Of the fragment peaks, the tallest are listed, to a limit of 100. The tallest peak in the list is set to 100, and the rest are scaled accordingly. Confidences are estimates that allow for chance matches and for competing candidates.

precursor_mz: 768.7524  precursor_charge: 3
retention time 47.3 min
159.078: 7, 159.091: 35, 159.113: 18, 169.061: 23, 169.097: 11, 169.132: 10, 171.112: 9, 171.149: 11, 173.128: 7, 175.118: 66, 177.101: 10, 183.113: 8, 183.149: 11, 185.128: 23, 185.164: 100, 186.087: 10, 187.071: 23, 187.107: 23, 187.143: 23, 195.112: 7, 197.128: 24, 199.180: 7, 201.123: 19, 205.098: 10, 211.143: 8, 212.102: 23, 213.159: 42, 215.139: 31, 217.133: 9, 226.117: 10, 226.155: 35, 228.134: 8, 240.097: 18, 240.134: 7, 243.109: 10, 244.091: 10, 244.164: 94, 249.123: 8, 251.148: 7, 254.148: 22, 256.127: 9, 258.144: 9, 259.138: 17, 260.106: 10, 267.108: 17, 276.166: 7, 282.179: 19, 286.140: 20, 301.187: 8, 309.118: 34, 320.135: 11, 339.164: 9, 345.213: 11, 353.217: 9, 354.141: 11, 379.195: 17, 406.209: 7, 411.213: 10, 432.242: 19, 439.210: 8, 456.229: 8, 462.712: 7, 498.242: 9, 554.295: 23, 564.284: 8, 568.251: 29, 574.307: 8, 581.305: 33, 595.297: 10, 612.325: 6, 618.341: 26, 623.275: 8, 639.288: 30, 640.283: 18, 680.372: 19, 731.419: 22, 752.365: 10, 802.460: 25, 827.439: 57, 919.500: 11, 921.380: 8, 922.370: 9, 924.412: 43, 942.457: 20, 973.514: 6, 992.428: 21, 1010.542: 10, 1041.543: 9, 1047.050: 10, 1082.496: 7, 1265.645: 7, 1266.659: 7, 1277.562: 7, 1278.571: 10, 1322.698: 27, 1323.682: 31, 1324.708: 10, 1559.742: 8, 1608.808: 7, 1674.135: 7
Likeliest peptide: VLTGPPNFRPALVDFVGTFTR
Probability correct: 90%
Next best: none
PTMs: none; Precursor error: -3.2 ppm; From protein: Solute carrier family 12 member 3 (SLC12A3, P55017); Taxon: Homo sapiens
Assigned peaks: 175.118: y1; 276.166: y2; 581.305: y5; 680.372: y6; 827.439: y7; 942.457: y8; 1041.543: y9; 1322.698: y12; 213.159: b2; 259.138: y2-NH3; 406.209: y3-NH3; 564.284: y5-NH3; 353.217: b4-H2O; 185.164: a2; 240.134: int. VGT-H2O; 256.127: int. TGP; 258.144: int. VGT; 282.179: int. PAL; 612.325: int. PPNFR

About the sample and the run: The sample was prepared from Homo sapiens. Sample conditions: material: urinary exosomes. Peptide fragmentation: HCD.